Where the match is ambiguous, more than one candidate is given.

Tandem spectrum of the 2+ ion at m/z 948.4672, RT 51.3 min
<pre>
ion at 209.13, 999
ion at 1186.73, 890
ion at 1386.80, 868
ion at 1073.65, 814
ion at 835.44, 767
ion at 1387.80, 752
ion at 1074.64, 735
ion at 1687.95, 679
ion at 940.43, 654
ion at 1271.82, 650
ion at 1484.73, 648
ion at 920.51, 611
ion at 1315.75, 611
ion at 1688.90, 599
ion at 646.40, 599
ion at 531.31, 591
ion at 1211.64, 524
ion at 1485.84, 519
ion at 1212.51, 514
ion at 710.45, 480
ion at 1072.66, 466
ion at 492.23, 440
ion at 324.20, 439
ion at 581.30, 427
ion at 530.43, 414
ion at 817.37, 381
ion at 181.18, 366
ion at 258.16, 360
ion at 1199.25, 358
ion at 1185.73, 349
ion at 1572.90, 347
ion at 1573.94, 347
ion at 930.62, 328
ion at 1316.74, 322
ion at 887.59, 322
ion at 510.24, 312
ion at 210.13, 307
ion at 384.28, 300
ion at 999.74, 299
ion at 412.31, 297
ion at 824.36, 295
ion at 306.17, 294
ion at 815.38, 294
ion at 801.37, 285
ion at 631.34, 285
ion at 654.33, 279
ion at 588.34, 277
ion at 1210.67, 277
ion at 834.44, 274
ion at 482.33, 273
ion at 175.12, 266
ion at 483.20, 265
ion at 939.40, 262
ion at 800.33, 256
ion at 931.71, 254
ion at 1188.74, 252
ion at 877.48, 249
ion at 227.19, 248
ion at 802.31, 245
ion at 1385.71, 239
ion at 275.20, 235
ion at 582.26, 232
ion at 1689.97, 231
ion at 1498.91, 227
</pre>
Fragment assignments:
175.12,y1 +R
531.31,y4 +S[Formyl]LQ
646.40,y5 +D
887.59,y7 +QI
1073.65,y9 +GE
1186.73,y10 +L
1315.75,y11 +E
1386.80,y12 +A
1485.84,y13 +V
1572.90,y14 +S
1687.95,y15 +D
209.13,b2 +HA
324.20,b3 +D
510.24,b5 +SV
581.30,b6 +A
710.45,b7 +E
412.31,b8^2+ +L
306.17,b3-H2O
492.23,b5-H2O
181.18,a2
482.33,a5
939.40,p-H2O^2+
1316.74,y11 M+1
1387.80,y12 M+1
1573.94,y14 M+1
1688.90,y15 M+1
Call: HADSVAELGEQIDS[Formyl]LQR (85%)
Modified residues: formylation on S14 | Elemental formula: C78H126N24O31 | Bond coverage: 11 of 16 | Species: Homo sapiens | Precursor neutral mass: 1894.920 Da | Order not shown by the fragments: H1-A2, G9-E10, Q11-I12, S14-Q16

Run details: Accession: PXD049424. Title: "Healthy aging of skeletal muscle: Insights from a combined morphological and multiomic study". Source species: Homo sapiens. Conditions of this sample: material: skeletal muscle biopsy; clinical group: healthy (no neuromuscular disorder); extract: whole tissue protein lysate, tryptic digest. For digestion, trypsin was used. Mass spectrometer: Orbitrap Fusion Lumos. Fragmentation method: HCD. MS2 resolution: low (0.5 m/z tolerance).